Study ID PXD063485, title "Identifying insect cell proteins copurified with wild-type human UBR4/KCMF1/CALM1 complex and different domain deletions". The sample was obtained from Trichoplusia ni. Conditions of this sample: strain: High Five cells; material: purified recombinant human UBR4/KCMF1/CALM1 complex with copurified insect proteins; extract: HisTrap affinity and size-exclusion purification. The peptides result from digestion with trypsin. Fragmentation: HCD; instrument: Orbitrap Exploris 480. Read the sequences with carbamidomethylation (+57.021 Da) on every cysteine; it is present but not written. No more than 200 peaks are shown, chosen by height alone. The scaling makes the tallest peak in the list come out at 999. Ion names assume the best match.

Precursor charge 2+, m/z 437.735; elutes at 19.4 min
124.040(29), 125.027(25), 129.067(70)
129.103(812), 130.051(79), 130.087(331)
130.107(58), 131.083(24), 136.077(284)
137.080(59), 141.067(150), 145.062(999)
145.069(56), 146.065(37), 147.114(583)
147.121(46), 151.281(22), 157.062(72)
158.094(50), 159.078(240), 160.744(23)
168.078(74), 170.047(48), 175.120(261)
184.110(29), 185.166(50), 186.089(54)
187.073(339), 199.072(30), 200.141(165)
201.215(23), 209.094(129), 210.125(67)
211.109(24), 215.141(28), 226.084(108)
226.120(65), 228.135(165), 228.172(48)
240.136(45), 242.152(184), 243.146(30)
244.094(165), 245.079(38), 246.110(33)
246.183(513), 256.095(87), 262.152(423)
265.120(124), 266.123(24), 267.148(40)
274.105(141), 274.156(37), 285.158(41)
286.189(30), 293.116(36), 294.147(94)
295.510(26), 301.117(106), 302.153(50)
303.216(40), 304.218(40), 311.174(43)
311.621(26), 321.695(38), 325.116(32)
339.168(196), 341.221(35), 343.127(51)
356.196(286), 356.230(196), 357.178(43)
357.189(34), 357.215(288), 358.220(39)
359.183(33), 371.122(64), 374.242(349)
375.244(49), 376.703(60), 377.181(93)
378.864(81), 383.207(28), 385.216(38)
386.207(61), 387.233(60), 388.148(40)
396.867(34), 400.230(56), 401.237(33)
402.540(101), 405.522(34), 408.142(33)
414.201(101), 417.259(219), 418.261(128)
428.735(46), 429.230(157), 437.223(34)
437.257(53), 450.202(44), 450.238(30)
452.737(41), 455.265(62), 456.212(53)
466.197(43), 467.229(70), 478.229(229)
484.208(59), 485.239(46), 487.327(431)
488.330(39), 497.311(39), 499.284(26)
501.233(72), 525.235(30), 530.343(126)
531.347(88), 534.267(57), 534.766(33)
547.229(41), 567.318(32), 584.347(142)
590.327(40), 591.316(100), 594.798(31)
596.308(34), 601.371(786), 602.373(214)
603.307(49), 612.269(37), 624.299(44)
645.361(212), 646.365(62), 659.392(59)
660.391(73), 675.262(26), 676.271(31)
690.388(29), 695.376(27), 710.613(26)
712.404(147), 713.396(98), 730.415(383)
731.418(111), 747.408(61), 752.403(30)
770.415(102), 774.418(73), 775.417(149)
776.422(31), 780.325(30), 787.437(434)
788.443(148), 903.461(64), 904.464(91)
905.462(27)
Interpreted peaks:
147.114 y1 +K
246.183 y2 +V
374.242 y3 +Q
487.327 y4 +L
601.371 y5 +N
730.415 y6 +E
787.437 y7 +G
145.062 b2 +SG
274.105 b3 +E
388.148 b4 +N
501.233 b5 +L
129.103 y1-18
130.087 y1-17
228.172 y2-18
356.230 y3-18
357.215 y3-17
584.347 y5-17
712.404 y6-18
770.415 y7-17
385.216 y7-18^2+
256.095 b3-18
371.122 b4-17
484.208 b5-17
612.269 b6-17
246.110 a3
428.735 precursor-18^2+
159.078 int GE-28
187.073 int GE
200.141 int NL-28
226.084 int EN-18
228.135 int NL
242.152 int LQ
244.094 int EN
301.117 int GEN
339.168 int ENL-18
341.221 int LQV
356.196 int NLQ
357.178 int ENL
414.201 int GENL
455.265 int NLQV
485.239 int ENLQ
130.107 y1-18 isotope
146.065 b2 isotope
358.220 y3-17 isotope
375.244 y3 isotope
488.330 y4 isotope
602.373 y5 isotope
731.418 y6 isotope
788.443 y7 isotope
Sequence: SGENLQVK
Conf.: confident, 99%
Modified residues: none
Calculated mass: 873.4556 Da
Bond coverage: 7 of 7
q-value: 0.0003
Source protein: Zinc finger protein chinmo-like isoform X1 (LOC113493138, A0A7E5VES0)
Location: 122-129
Species: Trichoplusia ni